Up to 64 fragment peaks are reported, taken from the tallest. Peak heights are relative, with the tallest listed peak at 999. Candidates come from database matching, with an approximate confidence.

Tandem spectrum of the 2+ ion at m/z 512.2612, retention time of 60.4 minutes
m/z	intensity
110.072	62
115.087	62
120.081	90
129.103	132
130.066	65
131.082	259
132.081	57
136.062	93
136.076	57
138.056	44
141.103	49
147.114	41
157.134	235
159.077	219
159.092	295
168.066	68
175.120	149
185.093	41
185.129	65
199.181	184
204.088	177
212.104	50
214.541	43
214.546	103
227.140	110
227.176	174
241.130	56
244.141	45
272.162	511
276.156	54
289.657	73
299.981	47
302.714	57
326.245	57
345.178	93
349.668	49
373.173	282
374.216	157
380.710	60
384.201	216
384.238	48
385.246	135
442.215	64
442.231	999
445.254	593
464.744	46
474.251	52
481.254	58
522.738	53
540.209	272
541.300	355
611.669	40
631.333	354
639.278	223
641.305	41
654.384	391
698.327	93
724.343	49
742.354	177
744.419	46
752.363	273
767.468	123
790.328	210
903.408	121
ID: SAILVPS[Phospho]EK, probability 99%
Modified residues: phosphorylation on S7
Elemental formula: C42H75N10O17P
Matched intensity: 51%
Backbone bonds with an ion: 6 of 8
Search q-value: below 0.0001
Source protein: Microtubule-associated protein 2 (MAP2, P11137)
Species: Homo sapiens
Order not fixed by the main ion series: S1-A2, P6-S7
Fragment annotation: 147.114 [y1+ +K] | 276.156 [y2+ +E] | 540.209 [y4+ +PS[Phospho]] | 639.278 [y5+ +V] | 752.363 [y6+ +L] | 159.077 [b2+ +SA] | 272.162 [b3+ +I] | 385.246 [b4+ +L] | 129.103 [y1-H2O+] | 345.178 [y3-H3PO4+] | 442.231 [y4-H3PO4+] | 541.300 [y5-H3PO4+] | 654.384 [y6-H3PO4+] | 767.468 [y7-H3PO4+] | 384.238 [y7-H3PO4++] | 131.082 [a2+] | 157.134 [internal-AI-CO] | 185.129 [internal-AI] | 199.181 [internal-IL-CO] | 227.176 [internal-IL] | 326.245 [internal-ILV]

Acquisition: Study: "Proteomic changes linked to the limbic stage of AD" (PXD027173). The sample originates from Homo sapiens. Experimental condition: material: brain tissue, perirhinal cortex; clinical group: Alzheimer's disease (Braak stage III-IV); extract: Fe(III)-IMAC phosphopeptide enrichment. Digest: trypsin. Spectra were recorded on Q Exactive HF using HCD fragmentation.